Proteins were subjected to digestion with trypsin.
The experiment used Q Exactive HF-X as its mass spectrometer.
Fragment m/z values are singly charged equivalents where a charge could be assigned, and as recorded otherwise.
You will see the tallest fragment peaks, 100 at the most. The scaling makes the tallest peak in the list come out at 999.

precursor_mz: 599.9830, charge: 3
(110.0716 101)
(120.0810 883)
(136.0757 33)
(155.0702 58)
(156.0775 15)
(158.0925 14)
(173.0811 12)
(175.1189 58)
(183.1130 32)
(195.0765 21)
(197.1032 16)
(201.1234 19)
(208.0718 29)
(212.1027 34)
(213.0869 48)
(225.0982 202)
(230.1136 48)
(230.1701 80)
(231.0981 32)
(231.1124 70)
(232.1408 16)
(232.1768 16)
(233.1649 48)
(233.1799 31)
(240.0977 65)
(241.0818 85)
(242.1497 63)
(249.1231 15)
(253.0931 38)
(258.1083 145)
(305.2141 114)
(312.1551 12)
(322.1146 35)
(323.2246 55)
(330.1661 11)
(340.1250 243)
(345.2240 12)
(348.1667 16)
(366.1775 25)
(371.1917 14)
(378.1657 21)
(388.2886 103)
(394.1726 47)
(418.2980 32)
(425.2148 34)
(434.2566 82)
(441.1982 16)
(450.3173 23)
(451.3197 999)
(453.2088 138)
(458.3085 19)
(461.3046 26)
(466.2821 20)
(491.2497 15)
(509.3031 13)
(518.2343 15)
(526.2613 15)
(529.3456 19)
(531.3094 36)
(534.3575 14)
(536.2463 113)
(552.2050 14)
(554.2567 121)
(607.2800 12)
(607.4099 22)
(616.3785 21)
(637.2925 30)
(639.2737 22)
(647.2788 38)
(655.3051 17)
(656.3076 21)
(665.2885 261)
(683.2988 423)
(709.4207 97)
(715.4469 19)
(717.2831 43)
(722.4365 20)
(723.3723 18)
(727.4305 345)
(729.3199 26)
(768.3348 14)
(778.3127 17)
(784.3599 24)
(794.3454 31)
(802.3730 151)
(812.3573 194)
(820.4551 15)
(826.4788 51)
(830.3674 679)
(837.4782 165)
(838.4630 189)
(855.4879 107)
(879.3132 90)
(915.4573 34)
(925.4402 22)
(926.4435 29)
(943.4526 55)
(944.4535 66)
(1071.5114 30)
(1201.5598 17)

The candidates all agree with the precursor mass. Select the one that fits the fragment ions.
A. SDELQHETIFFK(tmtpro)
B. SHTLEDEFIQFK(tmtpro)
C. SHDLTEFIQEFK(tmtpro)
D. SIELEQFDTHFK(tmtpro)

Best fit: C

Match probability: 99%
Fragment assignments: y1 = 451.3197, imm. F = 120.0810, b7 = 830.3674, b6 = 683.2988, y3 = 727.4305, b6-H2O = 665.2885, b3 = 340.1250, b2 = 225.0982, b7-H2O = 812.3573, y4-NH3 = 838.4630, y4-H2O = 837.4782, a7 = 802.3730, int QE = 258.1083, b4 = 453.2088, b5 = 554.2567, intact tag = 305.2141, b5-H2O = 536.2463, y4 = 855.4879, imm. H = 110.0716, y3-H2O = 709.4207, b8 iso1 = 944.4535, int QE-H2O = 240.0977, int IQ = 242.1497, b8 = 943.4526, int TE-H2O = 213.0869, int QE-CO = 230.1136, int HD = 253.0931, b3-H2O = 322.1146, a8 = 915.4573, a4 = 425.2148, int TE = 231.0981, b9 = 1071.5114, int HDL = 366.1775, b8-H2O = 925.4402, int TEF = 378.1657, a6 = 655.3051, a2 = 197.1032, a5 = 526.2613, int LTEF = 491.2497, int IQE = 371.1917, int DLT-H2O = 312.1551, int DLT = 330.1661